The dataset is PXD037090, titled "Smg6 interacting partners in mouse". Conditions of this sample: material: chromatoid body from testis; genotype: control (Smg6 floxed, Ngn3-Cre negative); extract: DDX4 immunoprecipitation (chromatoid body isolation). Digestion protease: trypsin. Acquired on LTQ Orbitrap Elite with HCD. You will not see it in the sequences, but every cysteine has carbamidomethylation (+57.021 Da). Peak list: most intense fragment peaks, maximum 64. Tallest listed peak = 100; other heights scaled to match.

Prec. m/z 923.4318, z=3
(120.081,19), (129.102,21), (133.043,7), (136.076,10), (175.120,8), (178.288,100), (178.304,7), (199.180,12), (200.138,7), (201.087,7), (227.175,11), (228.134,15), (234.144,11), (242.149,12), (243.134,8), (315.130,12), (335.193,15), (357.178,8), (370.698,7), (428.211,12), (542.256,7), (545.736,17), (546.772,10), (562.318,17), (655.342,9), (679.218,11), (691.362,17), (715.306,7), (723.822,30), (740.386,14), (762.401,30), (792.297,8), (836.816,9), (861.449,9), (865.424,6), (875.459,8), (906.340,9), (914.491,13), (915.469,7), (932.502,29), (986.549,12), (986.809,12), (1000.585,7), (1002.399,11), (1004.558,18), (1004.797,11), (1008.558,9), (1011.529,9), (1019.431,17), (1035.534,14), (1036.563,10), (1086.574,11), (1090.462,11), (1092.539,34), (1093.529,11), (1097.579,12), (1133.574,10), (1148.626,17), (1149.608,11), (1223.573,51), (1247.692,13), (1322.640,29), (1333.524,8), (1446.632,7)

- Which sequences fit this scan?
  #1 CSENGMINIAENLVMCGLAENLTSK, 0.99

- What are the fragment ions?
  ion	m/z
y1-H2O	129.102
a1	133.043
y2	234.144
internal GLA	242.149
internal AEN	315.130
y3	335.193
internal ENL	357.178
internal NIAE	428.211
y10++	546.772
y5	562.318
b6	679.218
y6	691.362
y7	762.401
b7	792.297
b8	906.340
y9-H2O	914.491
y9-NH3	915.469
y9	932.502
b9-NH3	1002.399
b9	1019.431
b10	1090.462
y10	1092.539
y11	1223.573
y12	1322.640
b13	1446.632

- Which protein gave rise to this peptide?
  Tudor domain-containing protein 1 (Tdrd1, Q99MV1), residues 1095 to 1119.